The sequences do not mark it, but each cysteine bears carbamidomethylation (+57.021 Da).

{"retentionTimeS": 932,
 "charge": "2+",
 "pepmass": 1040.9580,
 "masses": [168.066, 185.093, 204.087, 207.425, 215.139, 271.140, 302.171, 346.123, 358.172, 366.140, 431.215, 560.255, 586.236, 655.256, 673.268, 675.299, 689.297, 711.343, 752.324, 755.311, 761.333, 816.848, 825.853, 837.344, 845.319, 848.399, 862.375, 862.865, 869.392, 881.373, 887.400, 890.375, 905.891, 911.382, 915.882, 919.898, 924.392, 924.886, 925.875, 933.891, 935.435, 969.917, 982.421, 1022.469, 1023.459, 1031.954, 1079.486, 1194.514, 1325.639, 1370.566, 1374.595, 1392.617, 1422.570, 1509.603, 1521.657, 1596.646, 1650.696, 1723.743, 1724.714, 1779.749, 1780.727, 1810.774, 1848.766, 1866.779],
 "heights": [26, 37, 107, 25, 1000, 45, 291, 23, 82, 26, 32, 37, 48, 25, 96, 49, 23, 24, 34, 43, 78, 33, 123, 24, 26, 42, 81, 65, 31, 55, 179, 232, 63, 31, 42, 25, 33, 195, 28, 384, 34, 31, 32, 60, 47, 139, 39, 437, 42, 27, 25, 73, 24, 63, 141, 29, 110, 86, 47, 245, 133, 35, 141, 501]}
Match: AAQSPQQHSSGDPTEEESPV, 0.99
Formula: C84H129N25O37; Calculated monoisotopic mass: 2079.8981 Da; Precursor error: +1.6 ppm; Share of listed intensity explained: 85%; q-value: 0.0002; Source protein: Monocarboxylate transporter 1 (Slc16a1, P53986); Position in protein: 474-493; Taxon: Mus musculus; Neutral mass: 2079.901 Da; Stretches of unproven order: P5-Q7, P13-T14
Peaks accounted for: {"215.139": "y2 +PV", "302.171": "y3 +S", "431.215": "y4 +E", "560.255": "y5 +E", "689.297": "y6 +E", "887.400": "y8 +PT", "1370.566": "y13", "1723.743": "y16 +PQQ", "862.375": "y16++", "1810.774": "y17 +S", "905.891": "y17++", "969.917": "y18++ +Q", "271.140": "b3 +AAQ", "358.172": "b4 +S", "711.343": "b7 +PQQ", "848.399": "b8 +H", "935.435": "b9 +S", "1022.469": "b10 +S", "1079.486": "b11 +G", "1194.514": "b12 +D", "1392.617": "b14 +PT", "1521.657": "b15 +E", "761.333": "b15++", "1650.696": "b16 +E", "825.853": "b16++", "1779.749": "b17 +E", "890.375": "b17++", "1866.779": "b18 +S", "933.891": "b18++", "982.421": "b19++ +P", "869.392": "y8-H2O", "1374.595": "b14-H2O", "752.324": "b15-H2O++", "816.848": "b16-H2O++", "881.373": "b17-H2O++", "1848.766": "b18-H2O", "924.886": "b18-H2O++", "1031.954": "p-H2O++", "185.093": "internal-SP", "346.123": "internal-EES", "586.236": "internal-PTEEE", "673.268": "internal-PTEEES"}

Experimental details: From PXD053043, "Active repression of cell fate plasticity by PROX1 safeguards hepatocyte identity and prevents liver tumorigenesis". Origin (species): Mus musculus. Nuclei isolated from liver or hippocampus; PROX1 or control IgG immunoprecipitation on Protein A/G beads; trypsin digestion by autoSP3; nanoLC C18 60 min gradient, Orbitrap Exploris 480, data-dependent acquisition, MaxQuant label-free quantification. Protein cleavage by trypsin. Data were collected with HCD fragmentation on Orbitrap Exploris 480.